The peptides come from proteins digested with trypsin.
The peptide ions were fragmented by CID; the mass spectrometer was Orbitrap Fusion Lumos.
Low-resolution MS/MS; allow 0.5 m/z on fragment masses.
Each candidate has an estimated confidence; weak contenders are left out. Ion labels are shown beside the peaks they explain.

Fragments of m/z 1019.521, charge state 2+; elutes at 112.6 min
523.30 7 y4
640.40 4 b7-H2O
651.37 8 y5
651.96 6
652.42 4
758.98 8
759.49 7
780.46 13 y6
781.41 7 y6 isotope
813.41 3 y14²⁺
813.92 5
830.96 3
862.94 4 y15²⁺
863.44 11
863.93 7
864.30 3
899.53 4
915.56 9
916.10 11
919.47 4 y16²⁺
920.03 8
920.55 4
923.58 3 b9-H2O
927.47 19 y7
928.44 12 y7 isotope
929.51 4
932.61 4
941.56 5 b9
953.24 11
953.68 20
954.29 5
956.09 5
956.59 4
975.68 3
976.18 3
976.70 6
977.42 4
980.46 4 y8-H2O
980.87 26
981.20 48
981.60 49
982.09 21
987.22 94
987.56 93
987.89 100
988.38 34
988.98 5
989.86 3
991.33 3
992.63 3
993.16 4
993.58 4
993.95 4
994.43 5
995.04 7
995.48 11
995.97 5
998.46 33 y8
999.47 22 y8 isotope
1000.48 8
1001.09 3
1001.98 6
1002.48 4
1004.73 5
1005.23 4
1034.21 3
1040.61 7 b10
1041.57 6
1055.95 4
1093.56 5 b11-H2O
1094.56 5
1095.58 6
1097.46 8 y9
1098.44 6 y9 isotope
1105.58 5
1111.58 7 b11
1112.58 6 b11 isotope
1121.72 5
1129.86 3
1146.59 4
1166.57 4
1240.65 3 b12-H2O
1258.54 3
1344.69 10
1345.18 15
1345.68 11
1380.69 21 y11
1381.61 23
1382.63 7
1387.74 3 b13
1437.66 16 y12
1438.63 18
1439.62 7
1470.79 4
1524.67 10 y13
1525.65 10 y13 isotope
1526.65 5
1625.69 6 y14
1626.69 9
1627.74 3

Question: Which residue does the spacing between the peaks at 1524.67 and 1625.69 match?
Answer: Between the peaks lies a gap of 101.02, matching threonine (T), for which the residue mass is 101.05.

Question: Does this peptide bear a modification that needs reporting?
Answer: No, there is none to report.

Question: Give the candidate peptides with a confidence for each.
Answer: SIIVTSGPWVAFEQSNFR
Match confidence: firm, 99%

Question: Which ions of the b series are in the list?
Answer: b9, b10, b11 and b13.

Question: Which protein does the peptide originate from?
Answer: Beta-crystallin B1 (CRYBB1, P07318, Bos taurus), residues 94 to 111.